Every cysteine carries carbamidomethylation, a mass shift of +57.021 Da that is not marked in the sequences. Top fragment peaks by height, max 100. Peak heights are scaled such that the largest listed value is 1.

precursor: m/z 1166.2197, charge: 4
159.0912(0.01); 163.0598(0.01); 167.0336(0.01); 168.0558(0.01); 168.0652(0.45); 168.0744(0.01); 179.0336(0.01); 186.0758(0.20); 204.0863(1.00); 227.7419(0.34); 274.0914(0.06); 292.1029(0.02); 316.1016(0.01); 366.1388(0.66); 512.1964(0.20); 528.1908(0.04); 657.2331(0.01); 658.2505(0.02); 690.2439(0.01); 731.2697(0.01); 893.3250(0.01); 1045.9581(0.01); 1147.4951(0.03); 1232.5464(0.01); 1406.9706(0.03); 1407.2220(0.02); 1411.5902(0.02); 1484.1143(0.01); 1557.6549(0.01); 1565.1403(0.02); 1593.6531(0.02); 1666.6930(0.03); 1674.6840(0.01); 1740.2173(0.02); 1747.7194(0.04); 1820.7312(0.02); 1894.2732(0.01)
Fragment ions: no ion series assigned
Sequence: not identified

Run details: The protease here was trypsin. Note that fragmentation was by HCD.